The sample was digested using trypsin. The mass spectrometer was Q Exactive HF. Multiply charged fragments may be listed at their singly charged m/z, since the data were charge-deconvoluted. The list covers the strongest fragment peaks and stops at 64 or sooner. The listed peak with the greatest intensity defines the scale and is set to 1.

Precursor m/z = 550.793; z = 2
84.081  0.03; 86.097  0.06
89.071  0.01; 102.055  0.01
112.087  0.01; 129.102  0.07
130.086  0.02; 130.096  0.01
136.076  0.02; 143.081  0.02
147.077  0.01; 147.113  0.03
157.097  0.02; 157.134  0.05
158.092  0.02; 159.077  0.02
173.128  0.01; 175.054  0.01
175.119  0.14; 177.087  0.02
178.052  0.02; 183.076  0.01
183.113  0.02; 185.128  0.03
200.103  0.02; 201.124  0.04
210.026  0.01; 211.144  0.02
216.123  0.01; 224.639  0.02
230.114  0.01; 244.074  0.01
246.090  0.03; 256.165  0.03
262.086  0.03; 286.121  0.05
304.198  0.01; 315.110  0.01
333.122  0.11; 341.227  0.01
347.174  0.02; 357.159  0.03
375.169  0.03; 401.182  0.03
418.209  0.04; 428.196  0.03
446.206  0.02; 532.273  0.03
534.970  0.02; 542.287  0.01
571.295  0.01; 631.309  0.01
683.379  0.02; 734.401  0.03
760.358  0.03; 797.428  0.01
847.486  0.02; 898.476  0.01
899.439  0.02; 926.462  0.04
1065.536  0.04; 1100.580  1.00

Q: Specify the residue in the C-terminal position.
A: R (arginine).

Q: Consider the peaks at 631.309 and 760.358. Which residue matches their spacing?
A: gap=129.049; residue=glutamate (E); residue mass=129.043

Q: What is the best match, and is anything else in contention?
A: ALRENVNER
Certainty: high, 99%

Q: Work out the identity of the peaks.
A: 86.097 (Imm-L/I), 102.055 (Imm-E), 112.087 (Imm-R-NH3), 157.134 (a2), 158.092 (y1-NH3), 175.119 (y1), 185.128 (b2), 341.227 (b3), 401.182 (y3-NH3), 418.209 (y3), 542.287 (p-NH3++), 631.309 (y5), 683.379 (b6), 760.358 (y6), 797.428 (b7), 898.476 (a8), 899.439 (y7-NH3), 926.462 (b8), 1100.580 (p)

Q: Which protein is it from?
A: Alpha-1,3-mannosyltransferase MNN1 (MNN1, P39106, Saccharomyces cerevisiae), residues 460 to 468.

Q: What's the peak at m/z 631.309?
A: The signal at m/z 631.309 corresponds to y5, namely the last 5 residues (NVNER), charge 1+.